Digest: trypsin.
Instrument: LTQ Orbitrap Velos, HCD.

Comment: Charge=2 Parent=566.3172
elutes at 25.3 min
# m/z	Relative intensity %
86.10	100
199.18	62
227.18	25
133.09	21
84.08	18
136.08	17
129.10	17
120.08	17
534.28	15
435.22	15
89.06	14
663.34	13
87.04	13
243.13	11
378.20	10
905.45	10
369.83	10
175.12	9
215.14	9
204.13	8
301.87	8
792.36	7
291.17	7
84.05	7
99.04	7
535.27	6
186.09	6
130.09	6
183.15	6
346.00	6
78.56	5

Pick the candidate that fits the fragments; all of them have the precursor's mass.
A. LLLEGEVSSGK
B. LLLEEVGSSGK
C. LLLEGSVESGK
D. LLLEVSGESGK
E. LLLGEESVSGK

B
Matched b and y ion counts: 7 for A, 9 for B, 6 for C, 6 for D and 5 for E.

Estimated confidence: firm
Fragment assignments:
| m/z | ion |
|---|---|
| 86.10 | imm. L/I |
| 199.18 | a2 |
| 227.18 | b2 |
| 84.08 | imm. K-NH3 |
| 129.10 | y1-H2O |
| 534.28 | y6 |
| 435.22 | y5 |
| 663.34 | y7 |
| 243.13 | LE internal |
| 378.20 | y4 |
| 905.45 | y9 |
| 215.14 | LE-CO internal |
| 204.13 | y2 |
| 792.36 | y8 |
| 291.17 | y3 |
| 84.05 | imm. E-H2O |
| 130.09 | y1-NH3 |